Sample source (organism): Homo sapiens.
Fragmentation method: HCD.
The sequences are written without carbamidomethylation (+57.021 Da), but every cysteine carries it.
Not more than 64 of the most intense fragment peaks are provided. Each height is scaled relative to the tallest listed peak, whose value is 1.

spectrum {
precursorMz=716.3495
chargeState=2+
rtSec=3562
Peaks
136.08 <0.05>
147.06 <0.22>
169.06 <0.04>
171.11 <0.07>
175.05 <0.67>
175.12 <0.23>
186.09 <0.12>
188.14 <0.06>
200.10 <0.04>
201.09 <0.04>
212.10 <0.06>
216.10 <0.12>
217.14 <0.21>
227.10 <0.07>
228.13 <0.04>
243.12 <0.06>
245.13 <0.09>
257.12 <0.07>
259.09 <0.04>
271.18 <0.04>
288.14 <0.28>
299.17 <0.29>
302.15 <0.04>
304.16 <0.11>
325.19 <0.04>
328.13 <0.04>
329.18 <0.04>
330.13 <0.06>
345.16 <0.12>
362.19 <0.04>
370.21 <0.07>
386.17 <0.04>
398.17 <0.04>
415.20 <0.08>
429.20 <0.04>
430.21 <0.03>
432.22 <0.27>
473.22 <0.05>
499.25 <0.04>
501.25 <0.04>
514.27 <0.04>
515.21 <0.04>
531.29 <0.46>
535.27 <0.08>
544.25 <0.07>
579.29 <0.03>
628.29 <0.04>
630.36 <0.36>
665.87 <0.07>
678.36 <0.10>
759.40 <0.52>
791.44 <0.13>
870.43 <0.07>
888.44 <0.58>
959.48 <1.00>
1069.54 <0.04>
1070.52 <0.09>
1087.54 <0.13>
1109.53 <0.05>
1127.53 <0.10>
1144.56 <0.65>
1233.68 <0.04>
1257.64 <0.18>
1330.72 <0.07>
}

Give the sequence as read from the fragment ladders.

The precursor at m/z 716.3495 with charge 2+ has a neutral mass of 1430.684 Da.

y series, C-terminal end first, starting from the mass of water plus a proton (19.018):
y1 175.12: +156.10 = R
y2 304.16: +129.04 = E
y3 432.22: +128.06 = Q
y4 531.29: +99.07 = V
y5 630.36: +99.07 = V
y6 759.40: +129.04 = E
y7 888.44: +129.04 = E
y8 959.48: +71.04 = A
y9 1087.54: +128.06 = Q
y10 1144.56: +57.02 = G
y11 1257.64: +113.08 = L/I
From the last y ion up to MH+: 174.05 = a mass that would fit S + S

Starting from a proton (1.007), the b series reads from the N-terminus:
b? 175.05: +174.04 = a gap, left open
b? 288.14: +113.09 = L/I
b? 345.16: +57.02 = G
b? 473.22: +128.06 = Q
b? 544.25: +71.03 = A

What the steps support is [174.04 Da]LGQAEEVVQER; they leave the rest open. L is written for L/I.

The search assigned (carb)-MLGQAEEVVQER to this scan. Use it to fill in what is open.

Gap 174.04 -> (carb)-M (174.046)
Calculated mass 1430.682 Da; observed 1430.684 Da.

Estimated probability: 0.99
Interpreted peaks: y(1) 175.12 | y(2) 304.16 | y(3) 432.22 | y(4) 531.29 | y(5) 630.36 | y(6) 759.40 | y(7) 888.44 | y(8) 959.48 | y(9) 1087.54 | y(10) 1144.56 | y(11) 1257.64 | b(1) 175.05 | b(2) 288.14 | b(3) 345.16 | b(4) 473.22 | b(5) 544.25 | y(3)-NH3 415.20 | y(4)-NH3 514.27 | y(7)-H2O 870.43 | y(9)-NH3 1070.52 | y(9)-H2O 2+ 535.27 | y(10)-NH3 1127.53 | a(1) 147.06 | int(LG) 171.11 | int(GQ) 186.09 | int(QA) 200.10 | int(AE) 201.09 | int(VQ) 228.13 | int(GQA) 257.12 | int(EE) 259.09 | int(LGQ) 299.17 | int(AEE) 330.13 | int(LGQA) 370.21 | int(GQAE) 386.17 | int(AEEV) 429.20